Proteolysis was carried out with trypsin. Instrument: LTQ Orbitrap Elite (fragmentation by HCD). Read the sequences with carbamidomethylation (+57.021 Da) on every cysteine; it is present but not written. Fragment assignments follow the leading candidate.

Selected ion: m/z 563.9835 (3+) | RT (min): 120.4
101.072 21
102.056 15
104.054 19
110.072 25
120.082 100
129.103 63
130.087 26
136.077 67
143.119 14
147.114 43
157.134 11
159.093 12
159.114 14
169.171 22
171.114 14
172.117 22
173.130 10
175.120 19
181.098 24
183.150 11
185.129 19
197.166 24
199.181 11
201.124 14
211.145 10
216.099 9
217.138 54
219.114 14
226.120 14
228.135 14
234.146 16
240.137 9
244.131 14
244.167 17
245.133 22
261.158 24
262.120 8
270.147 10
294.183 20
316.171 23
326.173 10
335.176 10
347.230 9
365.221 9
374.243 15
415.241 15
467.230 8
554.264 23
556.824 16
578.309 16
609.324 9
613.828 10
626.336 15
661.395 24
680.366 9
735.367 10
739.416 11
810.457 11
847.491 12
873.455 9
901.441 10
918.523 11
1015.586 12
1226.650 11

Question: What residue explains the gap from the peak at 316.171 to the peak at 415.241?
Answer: Observed 99.070, residue mass 99.068, matched to valine (V).

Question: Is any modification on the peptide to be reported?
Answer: Nope.

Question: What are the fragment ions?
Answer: 147.114 [y1], 261.158 [y2], 374.243 [y3], 244.167 [y4^2+], 661.395 [y6], 847.491 [y8], 918.523 [y9], 1015.586 [y10], 556.824 [y11^2+], 245.133 [b2], 316.171 [b3], 415.241 [b4], 578.309 [b5], 129.103 [y1-18], 130.087 [y1-17], 244.131 [y2-17], 217.138 [a2], 104.054 [imm M], 136.077 [imm Y]

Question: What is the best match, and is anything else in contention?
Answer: MIAVYPPASVSSILNK
Confidence: almost certain
Could also be: none in contention

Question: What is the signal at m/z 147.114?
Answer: The identity of the m/z 147.114 peak is y1: the last residue (K), charge 1+.

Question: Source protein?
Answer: Mitochondrial import receptor subunit TOM20 (TOM20, Q5AIA0), residues 140 to 155.

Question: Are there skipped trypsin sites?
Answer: The peptide contains none.

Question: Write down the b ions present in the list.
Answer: b2, b3, b4 and b5.